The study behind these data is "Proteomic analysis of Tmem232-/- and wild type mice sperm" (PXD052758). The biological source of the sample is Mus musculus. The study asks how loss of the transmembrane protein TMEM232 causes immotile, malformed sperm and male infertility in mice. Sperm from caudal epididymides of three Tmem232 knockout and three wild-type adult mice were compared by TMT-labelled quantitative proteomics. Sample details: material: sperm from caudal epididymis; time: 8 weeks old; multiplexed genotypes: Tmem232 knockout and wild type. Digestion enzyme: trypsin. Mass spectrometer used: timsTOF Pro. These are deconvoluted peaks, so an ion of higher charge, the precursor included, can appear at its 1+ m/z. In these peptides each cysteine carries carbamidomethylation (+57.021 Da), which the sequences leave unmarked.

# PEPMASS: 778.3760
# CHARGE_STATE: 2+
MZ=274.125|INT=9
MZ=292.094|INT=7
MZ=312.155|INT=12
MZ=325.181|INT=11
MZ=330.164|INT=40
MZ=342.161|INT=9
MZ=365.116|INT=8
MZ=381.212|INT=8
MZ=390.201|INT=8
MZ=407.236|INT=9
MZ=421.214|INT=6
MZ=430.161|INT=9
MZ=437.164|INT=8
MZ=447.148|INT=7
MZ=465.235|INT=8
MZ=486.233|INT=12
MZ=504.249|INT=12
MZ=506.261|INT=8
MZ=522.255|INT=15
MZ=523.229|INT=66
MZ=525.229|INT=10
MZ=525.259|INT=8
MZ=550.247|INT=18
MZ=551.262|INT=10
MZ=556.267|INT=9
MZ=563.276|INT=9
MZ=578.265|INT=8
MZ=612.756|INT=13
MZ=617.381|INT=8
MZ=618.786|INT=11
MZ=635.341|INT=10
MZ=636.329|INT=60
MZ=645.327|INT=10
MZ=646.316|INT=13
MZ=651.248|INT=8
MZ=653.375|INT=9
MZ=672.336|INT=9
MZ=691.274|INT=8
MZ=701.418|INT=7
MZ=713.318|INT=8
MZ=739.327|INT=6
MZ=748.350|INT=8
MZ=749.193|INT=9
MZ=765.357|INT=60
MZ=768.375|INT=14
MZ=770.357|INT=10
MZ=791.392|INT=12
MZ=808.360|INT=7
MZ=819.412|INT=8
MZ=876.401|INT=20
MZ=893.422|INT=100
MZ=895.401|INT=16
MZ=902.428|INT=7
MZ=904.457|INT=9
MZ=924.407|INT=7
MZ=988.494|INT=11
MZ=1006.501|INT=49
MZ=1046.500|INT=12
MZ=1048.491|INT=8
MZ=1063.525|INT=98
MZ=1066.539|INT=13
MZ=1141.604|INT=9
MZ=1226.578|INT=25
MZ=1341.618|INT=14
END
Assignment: LTDYGLQEISTCR [0.99]
Mods: only the fixed ones | Formula: C65H106N18O24S | Calculated mass: 1554.7348 Da | Precursor error: +1.7 ppm | Intensity explained: 56% | Backbone bonds with an ion: 7 of 12 | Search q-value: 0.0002 | Neutral mass: 1554.737 Da | Residues whose order the peaks leave open: L1-T2, E8-I9, S10-R13
Peaks accounted for:
ion	m/z
b3-H2O+	312.155
b3+	330.164
internal TDYG	437.164
a5+	522.255
y4+	523.229
b5+	550.247
b6-H2O+	645.327
y12-NH3++	713.318
y6+	765.357
b7+	791.392
y7-NH3+	876.401
y7+	893.422
b8-H2O+	902.428
y8-H2O+	988.494
y8+	1006.501
y9-NH3+	1046.500
y9+	1063.525
y10+	1226.578
y11+	1341.618